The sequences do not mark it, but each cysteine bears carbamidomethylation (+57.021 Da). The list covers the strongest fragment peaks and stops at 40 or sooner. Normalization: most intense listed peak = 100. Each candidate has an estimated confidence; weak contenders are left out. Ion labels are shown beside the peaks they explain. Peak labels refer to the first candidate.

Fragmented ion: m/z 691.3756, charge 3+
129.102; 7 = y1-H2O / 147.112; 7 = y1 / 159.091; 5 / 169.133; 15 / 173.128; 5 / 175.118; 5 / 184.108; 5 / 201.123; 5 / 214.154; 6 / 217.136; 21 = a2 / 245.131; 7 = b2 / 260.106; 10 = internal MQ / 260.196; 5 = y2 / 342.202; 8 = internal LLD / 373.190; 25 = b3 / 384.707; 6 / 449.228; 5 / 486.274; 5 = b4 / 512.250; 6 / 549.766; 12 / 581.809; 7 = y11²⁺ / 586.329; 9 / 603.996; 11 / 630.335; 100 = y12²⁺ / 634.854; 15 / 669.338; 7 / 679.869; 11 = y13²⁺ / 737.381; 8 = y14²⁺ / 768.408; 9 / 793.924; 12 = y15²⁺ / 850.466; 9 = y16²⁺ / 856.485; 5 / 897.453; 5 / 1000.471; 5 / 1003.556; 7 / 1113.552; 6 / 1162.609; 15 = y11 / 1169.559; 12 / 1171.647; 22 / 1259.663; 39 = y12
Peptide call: IMQLLDVPPGEDKGGYVIK - 0.99
Modifications: none
Precursor mass error: +1.3 ppm
From protein: Phenylalanine--tRNA ligase beta subunit (FARSB, Q9NSD9)
Residues: 518-536
Protein's organism: Homo sapiens
Neutral mass: 2071.105 Da

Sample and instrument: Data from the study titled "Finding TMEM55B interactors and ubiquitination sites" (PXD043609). Sampled organism(s): Homo sapiens. The study asks how the lysosomal protein TMEM55B coordinates cellular responses to oxidative stress. GFP-tagged TMEM55B (wild type or the PPXY-motif mutant P66A) was immunoprecipitated from U2OS cells treated with or without sodium arsenite, and the interactors and ubiquitination sites of TMEM55B were identified by mass spectrometry. Sample conditions: strain: U2OS; material: cells; genotype: overexpression of TMEM55B-GFP; extract: GFP immunoprecipitation, gel bands. Protein digestion was performed with trypsin. Note that the data were acquired on Orbitrap Fusion Lumos with HCD fragmentation.